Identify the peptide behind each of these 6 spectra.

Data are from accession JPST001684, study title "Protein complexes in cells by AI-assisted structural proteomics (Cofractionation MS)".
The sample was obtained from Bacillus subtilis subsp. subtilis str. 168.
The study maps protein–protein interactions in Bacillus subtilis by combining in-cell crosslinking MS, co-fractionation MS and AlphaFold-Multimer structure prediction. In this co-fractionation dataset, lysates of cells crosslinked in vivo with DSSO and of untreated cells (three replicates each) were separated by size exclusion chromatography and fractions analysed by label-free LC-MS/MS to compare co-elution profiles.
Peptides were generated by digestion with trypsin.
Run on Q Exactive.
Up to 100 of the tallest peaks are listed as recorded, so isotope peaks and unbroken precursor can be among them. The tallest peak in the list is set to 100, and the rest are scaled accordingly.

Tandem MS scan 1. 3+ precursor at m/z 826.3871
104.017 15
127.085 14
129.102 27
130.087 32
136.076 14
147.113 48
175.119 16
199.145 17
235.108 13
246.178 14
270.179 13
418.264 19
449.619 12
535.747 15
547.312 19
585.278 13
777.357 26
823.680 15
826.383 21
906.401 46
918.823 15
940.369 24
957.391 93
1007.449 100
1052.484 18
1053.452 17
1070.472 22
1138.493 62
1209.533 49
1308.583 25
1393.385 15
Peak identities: y1 (147.113); y2 (246.178); y4 (418.264); y5 (547.312); y7 (777.357); y8 (906.401); y9 (1007.449); y10 (1138.493); y11 (1209.533); y12 (1308.583); b9 (957.391); b10 (1070.472); y1-H2O (129.102); y1-NH3 (130.087); b9-NH3 (940.369); b10-H2O (1052.484); b10-NH3 (1053.452); precursor+++ (826.383); VV internal (199.145); VVA internal (270.179)
Matches:
  QQNTANNGEIVVAMTEDDEATVK (confident)

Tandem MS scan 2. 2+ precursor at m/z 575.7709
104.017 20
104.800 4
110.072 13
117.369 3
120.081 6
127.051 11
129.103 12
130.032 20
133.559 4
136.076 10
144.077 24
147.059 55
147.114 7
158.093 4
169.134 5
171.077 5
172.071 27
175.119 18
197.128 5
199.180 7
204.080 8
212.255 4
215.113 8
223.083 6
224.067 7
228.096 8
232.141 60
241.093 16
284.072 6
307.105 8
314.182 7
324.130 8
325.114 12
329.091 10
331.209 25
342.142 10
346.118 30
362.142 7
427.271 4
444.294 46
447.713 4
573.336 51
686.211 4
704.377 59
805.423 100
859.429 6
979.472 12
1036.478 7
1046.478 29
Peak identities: y1 (175.119); y2 (232.141); y3 (331.209); y4 (444.294); y5 (573.336); y6 (704.377); y7 (805.423); y8 (979.472); b2 (172.071); b3 (346.118); y1-NH3 (158.093); y2-NH3 (215.113); y3-NH3 (314.182); y4-NH3 (427.271); b3-NH3 (329.091); a2 (144.077)
Matches:
  NGC[+71.0371]TMELVGR (fairly confident)

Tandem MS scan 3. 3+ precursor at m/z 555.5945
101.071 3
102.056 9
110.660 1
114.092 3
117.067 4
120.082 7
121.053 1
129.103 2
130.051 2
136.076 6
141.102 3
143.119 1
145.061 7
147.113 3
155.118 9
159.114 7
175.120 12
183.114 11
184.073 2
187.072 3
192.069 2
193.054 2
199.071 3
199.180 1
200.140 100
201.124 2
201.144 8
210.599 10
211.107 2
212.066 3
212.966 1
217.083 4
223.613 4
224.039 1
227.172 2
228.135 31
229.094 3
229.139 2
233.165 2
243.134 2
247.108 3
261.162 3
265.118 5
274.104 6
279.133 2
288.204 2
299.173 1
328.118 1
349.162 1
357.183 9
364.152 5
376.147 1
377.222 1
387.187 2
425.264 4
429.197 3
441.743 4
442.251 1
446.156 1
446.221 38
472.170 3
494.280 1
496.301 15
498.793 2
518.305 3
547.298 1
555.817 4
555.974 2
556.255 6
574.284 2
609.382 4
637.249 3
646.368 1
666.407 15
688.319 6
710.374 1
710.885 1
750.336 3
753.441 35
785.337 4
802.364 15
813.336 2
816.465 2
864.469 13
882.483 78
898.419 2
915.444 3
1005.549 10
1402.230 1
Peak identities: y1 (175.120); y2 (349.162); y3 (446.221); y3++ (223.613); y4 (574.284); y5 (688.319); y6 (802.364); y7 (915.444); b2 (145.061); b3 (274.104); b6 (637.249); b7 (750.336); y3-NH3 (429.197); y4-NH3++ (279.133); y6-NH3 (785.337); y7-NH3 (898.419); b5-H2O (472.170); a2 (117.067); SEF internal (364.152); imm(Q) (101.071); imm(E) (102.056); imm(F) (120.082)
Matches:
  SGESEFLINNQPC[+71.0371]R (fairly confident)

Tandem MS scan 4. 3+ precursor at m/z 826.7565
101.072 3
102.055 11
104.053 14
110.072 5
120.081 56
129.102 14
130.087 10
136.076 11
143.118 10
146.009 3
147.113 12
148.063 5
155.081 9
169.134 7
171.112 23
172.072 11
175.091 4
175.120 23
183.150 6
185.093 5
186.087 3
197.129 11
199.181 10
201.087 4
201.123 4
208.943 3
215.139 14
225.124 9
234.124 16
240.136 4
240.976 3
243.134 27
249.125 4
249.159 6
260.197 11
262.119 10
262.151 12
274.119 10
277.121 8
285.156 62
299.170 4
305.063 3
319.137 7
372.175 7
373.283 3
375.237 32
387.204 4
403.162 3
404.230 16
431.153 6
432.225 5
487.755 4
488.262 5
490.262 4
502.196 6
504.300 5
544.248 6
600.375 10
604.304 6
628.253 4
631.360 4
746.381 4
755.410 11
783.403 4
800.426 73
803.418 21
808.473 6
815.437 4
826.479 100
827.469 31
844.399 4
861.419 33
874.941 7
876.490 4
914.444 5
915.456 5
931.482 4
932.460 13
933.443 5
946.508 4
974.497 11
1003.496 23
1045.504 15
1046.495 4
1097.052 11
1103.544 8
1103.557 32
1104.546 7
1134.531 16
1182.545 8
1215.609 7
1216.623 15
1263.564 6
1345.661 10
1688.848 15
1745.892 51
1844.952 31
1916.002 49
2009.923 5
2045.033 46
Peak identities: y1 (147.113); y2 (260.197); y3 (373.283); y5 (631.360); y6 (746.381); y7 (803.418); y8 (932.460); y9 (1003.496); y10 (1134.531); y11 (1263.564); b4 (504.300); b7 (861.419); b8 (974.497); b8++ (487.755); y1-H2O (129.102); y1-NH3 (130.087); y8-H2O (914.444); y14-H2O++ (800.426); b7-NH3 (844.399); b16-H2O++ (915.456); a8 (946.508); EEI internal (372.175); imm(E) (102.055); imm(M) (104.053); imm(Y) (136.076)
Matches:
  RYLAENNIKIEMAEGDEEILK (confident)

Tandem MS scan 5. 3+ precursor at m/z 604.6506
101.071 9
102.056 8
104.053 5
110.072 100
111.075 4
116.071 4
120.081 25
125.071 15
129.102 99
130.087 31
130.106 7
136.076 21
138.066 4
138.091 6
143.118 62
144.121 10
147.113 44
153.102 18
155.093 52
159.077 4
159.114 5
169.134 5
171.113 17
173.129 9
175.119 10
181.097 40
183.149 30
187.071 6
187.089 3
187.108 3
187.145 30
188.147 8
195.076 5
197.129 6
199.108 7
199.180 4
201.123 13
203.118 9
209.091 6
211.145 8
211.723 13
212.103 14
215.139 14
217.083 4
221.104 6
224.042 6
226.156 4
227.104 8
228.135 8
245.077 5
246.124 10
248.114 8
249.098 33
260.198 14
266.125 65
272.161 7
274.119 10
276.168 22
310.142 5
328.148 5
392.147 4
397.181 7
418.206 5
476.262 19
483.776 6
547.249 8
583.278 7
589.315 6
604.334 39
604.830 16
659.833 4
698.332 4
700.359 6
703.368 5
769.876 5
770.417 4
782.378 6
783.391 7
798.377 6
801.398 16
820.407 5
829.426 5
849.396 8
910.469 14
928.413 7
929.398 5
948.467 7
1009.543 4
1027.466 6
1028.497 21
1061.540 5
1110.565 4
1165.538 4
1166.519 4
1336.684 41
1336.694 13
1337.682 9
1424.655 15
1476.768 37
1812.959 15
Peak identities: y1 (147.113); y2 (260.198); y6 (782.378); y7 (910.469); y8 (1009.543); y11 (1336.684); b2 (266.125); b4 (476.262); y1-H2O (129.102); y1-NH3 (130.087); y11-H2O++ (659.833); y14-NH3++ (829.426); b2-H2O (248.114); b2-NH3 (249.098); PET-H2O internal (310.142); PET internal (328.148); DEF internal (392.147); imm(Q) (101.071); imm(E) (102.056); imm(M) (104.053); imm(H) (110.072); imm(F) (120.081); imm(H) 13C (111.075); y1-H2O 13C (130.106); y11 13C (1337.682)
Matches:
  HQPIPETVKDEFMLK (confident)

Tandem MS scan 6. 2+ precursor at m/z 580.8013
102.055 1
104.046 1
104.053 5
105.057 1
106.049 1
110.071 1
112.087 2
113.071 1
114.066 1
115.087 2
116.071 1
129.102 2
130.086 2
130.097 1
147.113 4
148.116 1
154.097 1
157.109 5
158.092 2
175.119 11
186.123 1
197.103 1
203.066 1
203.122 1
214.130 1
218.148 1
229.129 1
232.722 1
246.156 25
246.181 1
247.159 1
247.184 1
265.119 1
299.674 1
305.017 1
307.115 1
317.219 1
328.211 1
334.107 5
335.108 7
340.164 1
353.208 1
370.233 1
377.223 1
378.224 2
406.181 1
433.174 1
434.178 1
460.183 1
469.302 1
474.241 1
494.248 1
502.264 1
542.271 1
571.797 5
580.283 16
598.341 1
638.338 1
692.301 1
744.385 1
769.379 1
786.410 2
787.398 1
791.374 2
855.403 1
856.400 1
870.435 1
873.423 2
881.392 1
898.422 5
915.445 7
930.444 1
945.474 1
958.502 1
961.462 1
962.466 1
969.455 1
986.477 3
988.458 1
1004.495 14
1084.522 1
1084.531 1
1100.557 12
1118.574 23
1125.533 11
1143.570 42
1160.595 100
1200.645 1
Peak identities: y1 (175.119); y2 (246.156); y6 (692.301); y7 (791.374); y8++ (474.241); y9 (1004.495); b2 (214.130); b3 (370.233); b4 (469.302); b5 (598.341); b5++ (299.674); b7 (786.410); b8 (915.445); b9 (986.477); y1-H2O (157.109); y1-NH3 (158.092); y2-NH3 (229.129); y8-NH3 (930.444); b2-NH3 (197.103); b3-NH3 (353.208); b6-NH3 (638.338); b7-NH3 (769.379); b8-NH3 (898.422); b9-NH3 (969.455); precursor-H2O++ (571.797); precursor (1160.595); imm(E) (102.055); imm(M) (104.053); imm(R-NH3) (112.087); imm(M) 13C (105.057); y2 13C (247.159)
Matches:
  RGRVEGMEAR (confident)